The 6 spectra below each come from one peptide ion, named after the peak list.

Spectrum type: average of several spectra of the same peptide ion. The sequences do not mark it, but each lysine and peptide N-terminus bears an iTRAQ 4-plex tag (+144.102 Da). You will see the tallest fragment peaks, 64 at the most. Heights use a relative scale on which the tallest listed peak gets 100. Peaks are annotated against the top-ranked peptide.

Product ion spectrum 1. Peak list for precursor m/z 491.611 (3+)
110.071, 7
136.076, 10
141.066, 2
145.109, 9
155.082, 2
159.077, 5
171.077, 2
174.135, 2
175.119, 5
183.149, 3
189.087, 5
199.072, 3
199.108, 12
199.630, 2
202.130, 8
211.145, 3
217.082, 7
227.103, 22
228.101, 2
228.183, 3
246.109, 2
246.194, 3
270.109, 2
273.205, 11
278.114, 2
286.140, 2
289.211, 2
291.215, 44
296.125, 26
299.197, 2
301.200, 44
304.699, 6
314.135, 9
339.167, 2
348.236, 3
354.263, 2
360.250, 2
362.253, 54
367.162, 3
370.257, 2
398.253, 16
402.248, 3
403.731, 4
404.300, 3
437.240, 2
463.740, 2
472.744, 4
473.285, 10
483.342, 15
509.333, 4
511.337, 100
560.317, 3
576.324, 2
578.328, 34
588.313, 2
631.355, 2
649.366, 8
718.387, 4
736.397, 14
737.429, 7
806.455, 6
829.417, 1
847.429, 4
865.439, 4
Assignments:
141.066  internal SA-18
145.109  cleaved tag
159.077  internal SA
174.135  a1
183.149  internal PL-28
189.087  internal ES-28
199.072  internal ES-18
199.108  internal PE-28
202.130  b1
211.145  internal PL
217.082  internal ES
227.103  internal PE
228.101  internal SAS-18
246.109  internal SAS
273.205  a2
291.215  y1
296.125  internal PES-18
301.200  b2
314.135  internal PES
362.253  y2
370.257  a3
398.253  b3
437.240  internal PLPE
472.744  y8-18^2
473.285  y3-18
483.342  a4
511.337  b4
560.317  y4-18
578.328  y4
631.355  y5-18
649.366  y5
718.387  y6-18
736.397  y6
737.429  b6
806.455  b7-18
847.429  y7-18
865.439  y7
Match: GVPLPESASEAK
Confidence: 0.99
Other contenders: none in contention
Elemental formula: C59[13C]6H109N15[15N]2O21; Theoretical neutral mass: 1471.8126 Da; Residues the ladder does not order: S9-E10

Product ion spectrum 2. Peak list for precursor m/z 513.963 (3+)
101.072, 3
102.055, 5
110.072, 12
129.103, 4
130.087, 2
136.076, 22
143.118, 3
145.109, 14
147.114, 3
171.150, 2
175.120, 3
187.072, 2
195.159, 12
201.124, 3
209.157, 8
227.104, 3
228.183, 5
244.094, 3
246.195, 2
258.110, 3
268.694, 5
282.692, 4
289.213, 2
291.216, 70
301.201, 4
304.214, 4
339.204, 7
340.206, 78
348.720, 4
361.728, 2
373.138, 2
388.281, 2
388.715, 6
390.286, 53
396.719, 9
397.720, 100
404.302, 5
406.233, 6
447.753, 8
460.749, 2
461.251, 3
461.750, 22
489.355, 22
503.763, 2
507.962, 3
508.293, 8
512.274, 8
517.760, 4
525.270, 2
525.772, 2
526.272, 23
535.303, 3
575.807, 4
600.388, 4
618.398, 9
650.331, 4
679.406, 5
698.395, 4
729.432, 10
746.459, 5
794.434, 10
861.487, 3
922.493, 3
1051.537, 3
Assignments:
101.072  Q immonium
102.055  E immonium
145.109  cleaved tag
209.157  b1^2
244.094  internal DQ
258.110  internal QE
282.692  b2^2
291.216  y1
340.206  b3^2
373.138  internal DQE
388.715  b4-18^2
390.286  y2
397.720  b4^2
461.750  b5^2
489.355  y3
507.962  precursor-18^3
508.293  precursor-17^3
517.760  b6-17^2
526.272  b6^2
575.807  b7^2
600.388  y4-18
618.398  y4
679.406  b3
729.432  y5-17
746.459  y5
794.434  b4
861.487  y6
922.493  b5
1051.537  b6
Match: KFDDQEVVK
Confidence: 0.99
Other contenders: none in contention
Elemental formula: C61[13C]9H114N15[15N]3O20; Theoretical neutral mass: 1538.8670 Da; Residues the ladder does not order: none

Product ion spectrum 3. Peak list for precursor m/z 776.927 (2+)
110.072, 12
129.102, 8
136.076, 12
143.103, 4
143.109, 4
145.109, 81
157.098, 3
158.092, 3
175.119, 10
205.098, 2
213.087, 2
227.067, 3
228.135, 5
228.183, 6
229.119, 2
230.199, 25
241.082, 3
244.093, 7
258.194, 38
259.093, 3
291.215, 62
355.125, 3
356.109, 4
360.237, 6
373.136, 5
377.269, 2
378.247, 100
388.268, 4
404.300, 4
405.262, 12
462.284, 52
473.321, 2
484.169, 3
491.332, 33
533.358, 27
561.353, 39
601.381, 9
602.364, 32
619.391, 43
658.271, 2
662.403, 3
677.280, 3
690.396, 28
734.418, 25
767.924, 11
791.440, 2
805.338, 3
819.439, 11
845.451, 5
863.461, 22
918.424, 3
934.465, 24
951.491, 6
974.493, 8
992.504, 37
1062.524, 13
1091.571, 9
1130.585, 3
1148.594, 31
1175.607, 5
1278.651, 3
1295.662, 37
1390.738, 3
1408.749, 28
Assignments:
129.102  internal GV-28
145.109  cleaved tag
157.098  internal GV
205.098  internal FG
229.119  internal VE
230.199  a1
241.082  internal EE-18
244.093  internal DQ
258.194  b1
259.093  internal EE
291.215  y1
355.125  internal EDQ-18
360.237  y2-18
373.136  internal EDQ
377.269  a2
378.247  y2
405.262  b2
462.284  b3
473.321  y3-18
491.332  y3
533.358  a4
561.353  b4
601.381  y4-18
602.364  y4-17
619.391  y4
662.403  a5
690.396  b5
734.418  y5
767.924  precursor-18^2
791.440  a6
819.439  b6
845.451  y6-18
863.461  y6
934.465  b7
974.493  y7-18
992.504  y7
1062.524  b8
1091.571  y8
1130.585  y9-18
1148.594  y9
1175.607  b9
1295.662  y10
Match: LFGVEEDQISK
Confidence: 0.99
Other contenders: none in contention
Elemental formula: C64[13C]6H113N15[15N]2O22; Theoretical neutral mass: 1551.8388 Da; Residues the ladder does not order: none

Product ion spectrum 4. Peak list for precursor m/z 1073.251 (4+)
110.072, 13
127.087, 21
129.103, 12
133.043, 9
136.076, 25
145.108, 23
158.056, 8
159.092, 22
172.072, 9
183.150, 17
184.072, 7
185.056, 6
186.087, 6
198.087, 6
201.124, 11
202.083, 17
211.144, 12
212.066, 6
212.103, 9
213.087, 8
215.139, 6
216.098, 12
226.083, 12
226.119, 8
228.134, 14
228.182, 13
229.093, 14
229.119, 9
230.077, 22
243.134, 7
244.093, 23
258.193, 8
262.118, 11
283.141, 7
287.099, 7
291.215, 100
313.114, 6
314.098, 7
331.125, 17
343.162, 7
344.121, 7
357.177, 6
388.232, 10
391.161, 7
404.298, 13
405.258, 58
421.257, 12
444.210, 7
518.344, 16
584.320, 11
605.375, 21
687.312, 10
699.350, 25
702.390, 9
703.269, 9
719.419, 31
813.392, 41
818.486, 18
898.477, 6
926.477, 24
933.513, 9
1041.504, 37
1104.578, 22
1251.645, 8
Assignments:
136.076  Y immonium
145.108  cleaved tag
172.072  internal GN
184.072  internal SN-18
186.087  internal NA
198.087  internal TN-18
201.124  internal LS
202.083  internal SN
215.139  internal EI-28
216.098  internal TN
226.083  internal NE-18
228.134  internal NI
229.119  internal ID
230.077  internal DN
243.134  internal EI
244.093  internal NE
258.193  b1
262.118  internal NF
287.099  internal GND
291.215  y1
313.114  internal SNE-18
331.125  internal SNE
343.162  internal DNI
344.121  internal NDN
357.177  internal NEI
388.232  y2-17
391.161  internal FNE
405.258  y2
421.257  b2
444.210  internal LSNE
518.344  y3
584.320  b3
605.375  y4
699.350  b4
702.390  y5-17
719.419  y5
813.392  b5
818.486  y6
898.477  a6
926.477  b6
933.513  y7
1041.504  b7
1104.578  y9
1251.645  y10
Match: IYYDNIDM(+15.99)NALSNEIQTNDNFFNEFGNDVNSINK
Confidence: 0.90
Other contenders: none in contention
Elemental formula: C181[13C]6H277N47[15N]2O65S; Theoretical neutral mass: 4288.9739 Da; Residues the ladder does not order: M8-E24, G26-N27

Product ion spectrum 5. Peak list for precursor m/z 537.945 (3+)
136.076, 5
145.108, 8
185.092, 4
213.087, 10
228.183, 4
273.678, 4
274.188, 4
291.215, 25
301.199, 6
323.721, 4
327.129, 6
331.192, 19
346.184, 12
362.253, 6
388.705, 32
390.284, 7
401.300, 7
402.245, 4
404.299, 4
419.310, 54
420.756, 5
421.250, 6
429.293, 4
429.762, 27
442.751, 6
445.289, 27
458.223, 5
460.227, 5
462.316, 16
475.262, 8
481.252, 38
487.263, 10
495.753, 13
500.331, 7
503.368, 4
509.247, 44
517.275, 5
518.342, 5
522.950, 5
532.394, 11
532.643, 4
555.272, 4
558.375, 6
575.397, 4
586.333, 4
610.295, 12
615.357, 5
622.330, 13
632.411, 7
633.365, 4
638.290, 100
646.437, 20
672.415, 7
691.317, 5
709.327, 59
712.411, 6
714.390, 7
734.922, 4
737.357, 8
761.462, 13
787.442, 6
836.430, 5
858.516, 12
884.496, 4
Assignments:
145.108  cleaved tag
273.678  b2^2
274.188  y2
331.192  b3^2
388.705  b4^2
475.262  y4
495.753  b6^2
622.330  y5
737.357  y6
836.430  y7
Match: KEDDVDFSNVR
Confidence: 0.99
Other contenders: none in contention
Elemental formula: C63[13C]6H110N18[15N]2O24; Theoretical neutral mass: 1610.8144 Da; Protein match: Uncharacterized protein PF3D7_1120000 (PF11_0207, Q8IIG7); Species: Plasmodium falciparum; Residues the ladder does not order: K1-E2, S8-N9, V10-R11

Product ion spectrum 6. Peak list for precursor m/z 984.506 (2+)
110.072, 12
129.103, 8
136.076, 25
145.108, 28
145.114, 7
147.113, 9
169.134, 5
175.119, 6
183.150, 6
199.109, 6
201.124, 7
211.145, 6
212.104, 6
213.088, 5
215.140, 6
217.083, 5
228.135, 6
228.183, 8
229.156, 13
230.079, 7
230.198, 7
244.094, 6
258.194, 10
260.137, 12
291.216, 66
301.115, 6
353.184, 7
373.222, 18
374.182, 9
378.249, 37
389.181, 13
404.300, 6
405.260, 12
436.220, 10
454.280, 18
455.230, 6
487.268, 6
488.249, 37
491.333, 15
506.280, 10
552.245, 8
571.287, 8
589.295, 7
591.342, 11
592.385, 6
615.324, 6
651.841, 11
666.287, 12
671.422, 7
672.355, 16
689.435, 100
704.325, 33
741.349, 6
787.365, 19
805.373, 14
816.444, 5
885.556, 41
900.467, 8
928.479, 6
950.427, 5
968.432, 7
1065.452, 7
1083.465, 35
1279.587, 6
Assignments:
136.076  Y immonium
145.108  cleaved tag
199.109  internal PT
201.124  internal LS
213.088  internal DP
215.140  internal TL
217.083  internal DT
230.198  a1
258.194  b1
291.216  y1
373.222  b2
378.249  y2
488.249  b3
491.333  y3
571.287  b4-18
589.295  b4
592.385  y4
671.422  y5-18
689.435  y5
704.325  b5
787.365  b6-18
805.373  b6
885.556  y7
950.427  b7-18
968.432  b7
1065.452  b8-18
1083.465  b8
1279.587  b10
Match: IDDTDTYDPVPTLSK
Confidence: 0.99
Other contenders: none in contention
Elemental formula: C81[13C]6H138N18[15N]2O31; Theoretical neutral mass: 1966.9979 Da; Protein match: Putative cell division cycle ATPase (PF07_0047, P46468); Species: Plasmodium falciparum; Residues the ladder does not order: P9-V10

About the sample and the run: Sample from Plasmodium falciparum. Precursor fragmentation: HCD.